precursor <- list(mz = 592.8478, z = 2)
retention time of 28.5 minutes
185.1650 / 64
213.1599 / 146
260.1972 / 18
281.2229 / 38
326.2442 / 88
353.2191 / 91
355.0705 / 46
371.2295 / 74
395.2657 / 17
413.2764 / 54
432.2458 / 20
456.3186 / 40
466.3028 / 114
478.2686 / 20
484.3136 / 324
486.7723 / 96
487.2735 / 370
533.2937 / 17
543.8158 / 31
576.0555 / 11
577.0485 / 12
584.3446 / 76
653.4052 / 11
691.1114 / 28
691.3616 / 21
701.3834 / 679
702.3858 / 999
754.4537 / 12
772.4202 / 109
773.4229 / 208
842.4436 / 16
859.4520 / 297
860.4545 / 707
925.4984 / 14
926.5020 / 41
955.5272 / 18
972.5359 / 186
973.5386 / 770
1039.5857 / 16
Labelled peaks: 260.1972 [y2], 432.2458 [y4], 533.2937 [y5], 701.3834 [y7], 772.4202 [y8], 859.4520 [y9], 972.5359 [y10], 486.7723 [y10^2+], 213.1599 [b2], 326.2442 [b3], 413.2764 [b4], 484.3136 [b5], 925.4984 [b10], 395.2657 [b4-H2O], 466.3028 [b5-H2O], 185.1650 [a2], 456.3186 [a5]
Suggested sequence: VLISAPATGDLK [confident]
Chemical formula: C53H93N13O17
Calculated mass: 1183.6812 Da
Matched intensity: 39%
Backbone bonds with an ion: 7 of 11

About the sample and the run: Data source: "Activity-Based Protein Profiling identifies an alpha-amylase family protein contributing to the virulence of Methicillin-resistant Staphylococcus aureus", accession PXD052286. The origin of the sample is Staphylococcus aureus. Sample conditions: strain: USA300 JE2; material: cells; medium: tryptic soy agar with 100 mM MgCl2; time: 24 h growth; extract: streptavidin enrichment of probe-labelled proteins. The protease used was trypsin. Mass spectrometer LTQ Orbitrap, fragmentation CID.